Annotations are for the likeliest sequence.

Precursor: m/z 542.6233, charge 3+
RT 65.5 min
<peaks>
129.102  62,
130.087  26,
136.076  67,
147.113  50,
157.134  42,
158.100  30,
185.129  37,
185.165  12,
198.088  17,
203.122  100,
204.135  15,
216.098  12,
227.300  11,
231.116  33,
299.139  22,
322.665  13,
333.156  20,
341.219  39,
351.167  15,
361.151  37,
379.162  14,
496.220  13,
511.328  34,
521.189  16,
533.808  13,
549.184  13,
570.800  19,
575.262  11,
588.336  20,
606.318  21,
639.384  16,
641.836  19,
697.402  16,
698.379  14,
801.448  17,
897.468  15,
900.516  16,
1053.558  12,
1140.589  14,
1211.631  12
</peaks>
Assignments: y_1 +K (147.11); y_7 (897.47); y_9 +GV (1053.56); y_10 +S (1140.59); y_10++ (570.80); y_11 +A (1211.63); y_11++ (606.32); y_12++ +A (641.84); y_13++ +L (698.38); b_2 +MV (231.12); y_1-H2O (129.10); y_1-NH3 (130.09); a_2 (203.12); int. ASG-H2O (198.09); int. ASG (216.10)
Peptide: MVLAASGVEHEELLK
Confidence in the match: probable
Lower-ranked matches: MVLAASGIDHEELLK [unlikely]
Modifications: none | Molecular formula: C71H120N18O23S | Calculated mass: 1624.8494 Da | Mass error: -0.8 ppm | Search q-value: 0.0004 | Measured neutral mass: 1624.848 Da | Residues the ladder does not order: M1-V2, G7-V8, E9-L14

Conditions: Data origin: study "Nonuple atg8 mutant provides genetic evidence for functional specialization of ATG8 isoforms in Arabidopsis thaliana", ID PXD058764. The specimen is from Arabidopsis thaliana. Recorded for this sample: strain: Col-0; material: seedlings, 7-day-old; extract: streptavidin pull-down of biotinylated proteins, on-bead trypsin digest. Proteolysis was carried out with trypsin. MS2 spectra: HCD, acquired on Orbitrap Exploris 480.